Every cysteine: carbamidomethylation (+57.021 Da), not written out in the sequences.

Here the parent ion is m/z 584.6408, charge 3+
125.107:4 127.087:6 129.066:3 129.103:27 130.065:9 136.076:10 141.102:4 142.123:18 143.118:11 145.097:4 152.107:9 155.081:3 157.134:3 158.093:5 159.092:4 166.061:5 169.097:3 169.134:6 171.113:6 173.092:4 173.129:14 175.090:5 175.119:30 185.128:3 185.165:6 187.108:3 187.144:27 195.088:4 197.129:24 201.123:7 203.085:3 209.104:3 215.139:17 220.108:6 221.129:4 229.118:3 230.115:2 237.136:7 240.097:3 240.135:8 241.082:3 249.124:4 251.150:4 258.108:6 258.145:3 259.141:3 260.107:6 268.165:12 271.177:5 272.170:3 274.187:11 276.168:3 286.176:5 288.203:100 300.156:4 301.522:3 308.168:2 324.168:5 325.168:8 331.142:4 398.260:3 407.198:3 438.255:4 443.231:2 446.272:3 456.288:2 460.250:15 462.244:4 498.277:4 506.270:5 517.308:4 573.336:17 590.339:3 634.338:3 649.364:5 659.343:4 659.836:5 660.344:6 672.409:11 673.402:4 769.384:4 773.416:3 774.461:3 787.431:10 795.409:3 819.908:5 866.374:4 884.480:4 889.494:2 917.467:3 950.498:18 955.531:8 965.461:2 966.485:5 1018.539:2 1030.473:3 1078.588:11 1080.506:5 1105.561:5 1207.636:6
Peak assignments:
136.076 → Imm-Y
143.118 → int. IG-CO
145.097 → int. TA-CO
155.081 → int. TA-H2O
158.093 → y1-NH3
171.113 → int. IG
173.092 → int. TA
175.090 → int. AM-CO
175.119 → y1
187.144 → a2
197.129 → b2-H2O
201.123 → int. DI-CO
203.085 → int. AM
215.139 → b2
229.118 → int. DI
230.115 → int. QE-CO
240.097 → int. QE-H2O
240.135 → int. EK-H2O
258.108 → int. QE
258.145 → int. EK
260.107 → int. MQ
268.165 → b3-H2O
271.177 → y2-NH3
286.176 → b3
288.203 → y2
331.142 → int. AMQ
443.231 → y4-NH3
460.250 → y4
573.336 → y5
659.343 → y11-H2O 2+
659.836 → y11-NH3 2+
672.409 → y6
769.384 → y13 2+
787.431 → y7
819.908 → y14 2+
950.498 → y8
1078.588 → y9
1080.506 → b9
1207.636 → y10
Match: LTAMQEKYDVIGDIR
Estimated probability: 0.99
Monoisotopic mass: 1750.8924 Da
Precursor error: +4.7 ppm
Matched intensity: 59%
Measured neutral mass: 1750.901 Da

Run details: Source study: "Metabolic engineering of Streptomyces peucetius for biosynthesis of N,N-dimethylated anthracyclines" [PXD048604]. Sample species: Streptomyces peucetius subsp. caesius. Proteolysis was carried out with trypsin. These are HCD spectra acquired on Q Exactive HF.